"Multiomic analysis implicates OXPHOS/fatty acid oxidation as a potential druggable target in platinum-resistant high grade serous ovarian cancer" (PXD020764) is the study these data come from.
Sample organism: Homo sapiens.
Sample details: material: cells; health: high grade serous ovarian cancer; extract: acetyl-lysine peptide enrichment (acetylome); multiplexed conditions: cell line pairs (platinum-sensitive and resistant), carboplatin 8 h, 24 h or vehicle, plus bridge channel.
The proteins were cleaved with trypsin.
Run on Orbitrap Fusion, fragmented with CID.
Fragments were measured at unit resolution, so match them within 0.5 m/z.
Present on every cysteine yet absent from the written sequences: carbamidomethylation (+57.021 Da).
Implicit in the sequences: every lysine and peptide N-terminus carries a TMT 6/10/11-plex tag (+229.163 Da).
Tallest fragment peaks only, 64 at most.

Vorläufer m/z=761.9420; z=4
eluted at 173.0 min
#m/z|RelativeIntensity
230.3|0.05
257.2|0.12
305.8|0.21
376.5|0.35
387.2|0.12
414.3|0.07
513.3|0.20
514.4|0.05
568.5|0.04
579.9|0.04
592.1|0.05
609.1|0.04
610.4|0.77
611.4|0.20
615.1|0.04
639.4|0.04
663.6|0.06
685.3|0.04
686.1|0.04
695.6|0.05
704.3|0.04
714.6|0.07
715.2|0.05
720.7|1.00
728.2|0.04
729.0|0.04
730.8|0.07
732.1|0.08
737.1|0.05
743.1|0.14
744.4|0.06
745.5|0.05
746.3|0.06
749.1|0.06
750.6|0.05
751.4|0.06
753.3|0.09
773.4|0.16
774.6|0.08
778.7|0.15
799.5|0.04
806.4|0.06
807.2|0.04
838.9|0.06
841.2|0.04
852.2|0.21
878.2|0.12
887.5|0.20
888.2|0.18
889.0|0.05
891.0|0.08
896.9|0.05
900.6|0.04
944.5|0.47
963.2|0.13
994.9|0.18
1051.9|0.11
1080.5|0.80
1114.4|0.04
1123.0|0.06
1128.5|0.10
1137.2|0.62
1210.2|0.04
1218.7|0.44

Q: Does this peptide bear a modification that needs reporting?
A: Modifications to report: none.

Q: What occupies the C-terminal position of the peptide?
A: K = lysine.

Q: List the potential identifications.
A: AIPQLQGYLRSVFALTNGIYPHK (99%)

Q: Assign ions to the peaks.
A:
376.5 → y1
513.3 → y2
257.2 → y2(2+)
610.4 → y3
305.8 → y3(2+)
773.4 → y4
387.2 → y4(2+)
579.9 → y8(2+)
414.3 → b2
639.4 → b4
729.0 → b11(2+)
778.7 → b12(2+)
852.2 → b13(2+)
887.5 → b14(2+)
944.5 → b15(2+)
994.9 → b16(2+)
1051.9 → b17(2+)
1080.5 → b18(2+)
1137.2 → b19(2+)
1218.7 → b20(2+)
514.4 → y2 M+1
611.4 → y3 M+1
774.6 → y4 M+1

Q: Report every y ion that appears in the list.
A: y1, y2, y3, y4 and y8.

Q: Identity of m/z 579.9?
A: The peak at m/z 579.9 belongs to y8(2+), i.e. the last 8 residues (TNGIYPHK), charge 2+.

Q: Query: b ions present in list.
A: b2, b4, b11, b12, b13, b14, b15, b16, b17, b18, b19 and b20.

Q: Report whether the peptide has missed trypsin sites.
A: 1, after R10.